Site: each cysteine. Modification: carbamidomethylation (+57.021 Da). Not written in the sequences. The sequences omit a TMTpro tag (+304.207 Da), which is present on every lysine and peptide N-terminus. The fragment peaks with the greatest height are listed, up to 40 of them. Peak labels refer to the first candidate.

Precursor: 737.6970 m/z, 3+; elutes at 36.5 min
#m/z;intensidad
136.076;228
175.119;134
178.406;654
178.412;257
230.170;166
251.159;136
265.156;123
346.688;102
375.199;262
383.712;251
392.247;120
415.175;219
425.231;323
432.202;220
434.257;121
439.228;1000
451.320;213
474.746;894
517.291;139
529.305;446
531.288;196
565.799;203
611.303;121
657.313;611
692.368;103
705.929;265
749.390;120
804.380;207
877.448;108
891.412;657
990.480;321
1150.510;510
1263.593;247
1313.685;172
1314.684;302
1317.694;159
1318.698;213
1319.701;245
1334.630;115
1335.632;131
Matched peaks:
175.119  y1 +R
432.202  y3 +PC
657.313  y5 +PQ
804.380  y6 +F
891.412  y7 +S
990.480  y8 +V
1150.510  y9 +C
1263.593  y10 +L
1334.630  y11 +A
392.247  b1 +S
529.305  b2 +H
265.156  b2++
692.368  b3 +Y
346.688  b3++
749.390  b4 +G
375.199  b4++
877.448  b5 +Q
439.228  b5++
474.746  b6++ +A
531.288  b7++ +L
611.303  b8++ +C
415.175  y3-NH3
136.076  immonium Y
1335.632  y11 isotope
Interpretation: SHYGQALCVSFPQPCR (high, 99%)
Monoisotopic mass: 2210.0686 Da; Precursor error: +0.3 ppm; Intensity explained: 65%; Organism: Homo sapiens

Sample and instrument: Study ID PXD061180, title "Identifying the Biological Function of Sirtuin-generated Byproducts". The sample was prepared from Homo sapiens. HCT116 NP-40 lysates treated 30 min with 1 mM metabolite or water, heated 48-58 °C, soluble fraction pooled, SP3 trypsin/LysC digestion, TMTpro labelling, basic RP fractionation (12 fractions), nanoLC-MS/MS on Orbitrap Fusion Lumos, HCD MS2. Conditions of this sample: strain: HCT116; material: cell lysate; extract: soluble fraction after 48-58 °C heat gradient; multiplexed treatments: water control, O-acetyl-ADP-ribose, ADP-ribose, nicotinamide, NAD, AMP (1 mM each). The peptides come from proteins digested with trypsin. MS2 spectra: HCD, acquired on Orbitrap Fusion Lumos.